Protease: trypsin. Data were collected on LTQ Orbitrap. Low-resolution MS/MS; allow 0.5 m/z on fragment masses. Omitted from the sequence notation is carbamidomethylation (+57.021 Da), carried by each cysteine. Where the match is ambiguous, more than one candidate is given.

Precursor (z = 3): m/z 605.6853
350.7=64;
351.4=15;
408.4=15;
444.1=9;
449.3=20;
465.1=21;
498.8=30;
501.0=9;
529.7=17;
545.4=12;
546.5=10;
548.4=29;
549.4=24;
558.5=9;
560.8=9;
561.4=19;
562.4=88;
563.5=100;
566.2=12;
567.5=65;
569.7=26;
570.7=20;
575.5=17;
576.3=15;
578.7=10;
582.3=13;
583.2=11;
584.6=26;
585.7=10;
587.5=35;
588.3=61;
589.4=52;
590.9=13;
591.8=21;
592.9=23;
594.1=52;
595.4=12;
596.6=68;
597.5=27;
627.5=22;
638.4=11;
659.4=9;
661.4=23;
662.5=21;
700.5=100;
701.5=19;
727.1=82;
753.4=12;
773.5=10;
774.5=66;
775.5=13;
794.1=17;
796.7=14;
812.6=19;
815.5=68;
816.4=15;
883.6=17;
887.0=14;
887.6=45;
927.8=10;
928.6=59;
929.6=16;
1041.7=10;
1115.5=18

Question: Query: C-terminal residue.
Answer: K = lysine.

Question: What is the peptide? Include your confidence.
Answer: DLK(+6)PSNILLDPELHAK(+6)
How sure: high, 99%

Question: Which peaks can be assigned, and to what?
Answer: 700.5 y6, 727.1 y13²⁺, 815.5 y7, 774.5 b7, 567.5 y15³⁺, 350.7 y6²⁺, 928.6 y8, 887.6 b8, 661.4 b6, 465.1 y8²⁺, 701.5 y6 M+1, 794.1 y14²⁺, 929.6 y8 M+1, 816.4 y7 M+1, 408.4 y7²⁺, 796.7 b14²⁺, 775.5 b7 M+1, 1041.7 y9, 501.0 b9²⁺, 558.5 b10²⁺

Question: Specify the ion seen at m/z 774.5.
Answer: Peak m/z 774.5 -> b7: the first 7 residues (DLKPSNI), charge 1+.

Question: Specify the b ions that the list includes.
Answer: b6, b7, b8, b9, b10 and b14.